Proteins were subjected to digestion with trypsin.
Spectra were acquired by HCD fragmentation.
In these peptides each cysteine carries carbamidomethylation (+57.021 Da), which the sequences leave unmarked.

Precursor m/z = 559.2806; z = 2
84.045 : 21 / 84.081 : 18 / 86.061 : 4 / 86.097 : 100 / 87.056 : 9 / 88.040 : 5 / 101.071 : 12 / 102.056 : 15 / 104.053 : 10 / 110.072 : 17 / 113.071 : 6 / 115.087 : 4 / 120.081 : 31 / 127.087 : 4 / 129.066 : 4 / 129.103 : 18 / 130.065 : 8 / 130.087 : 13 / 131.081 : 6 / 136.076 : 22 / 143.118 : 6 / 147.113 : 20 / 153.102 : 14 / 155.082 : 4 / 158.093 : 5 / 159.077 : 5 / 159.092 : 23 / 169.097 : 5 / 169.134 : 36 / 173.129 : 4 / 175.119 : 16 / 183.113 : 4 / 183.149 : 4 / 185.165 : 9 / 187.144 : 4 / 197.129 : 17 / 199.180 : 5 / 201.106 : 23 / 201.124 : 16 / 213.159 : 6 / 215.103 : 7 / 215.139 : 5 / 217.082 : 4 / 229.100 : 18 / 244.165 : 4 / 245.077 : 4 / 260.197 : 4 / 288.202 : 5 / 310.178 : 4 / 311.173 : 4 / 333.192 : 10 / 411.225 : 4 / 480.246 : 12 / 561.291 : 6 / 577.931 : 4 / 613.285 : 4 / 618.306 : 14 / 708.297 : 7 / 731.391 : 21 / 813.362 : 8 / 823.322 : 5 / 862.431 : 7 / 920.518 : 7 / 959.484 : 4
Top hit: GTPMIGPMWK - secure, 99%
Modified residues: none
Mass error: +0.6 ppm
Bonds covered: 6 of 9
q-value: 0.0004
Order not shown by the fragments: G1-T2, G6-M8
Ions assigned: 84.081 is immonium K-NH3, 86.097 is immonium L/I, 104.053 is immonium M, 129.103 is y(1)-H2O+, 130.087 is y(1)-NH3+, 131.081 is a(2)+, 147.113 is y(1)+, 159.077 is b(2)+, 159.092 is immonium W, 333.192 is y(2)+, 480.246 is y(8)++, 618.306 is y(5)+, 731.391 is y(6)+, 862.431 is y(7)+, 959.484 is y(8)+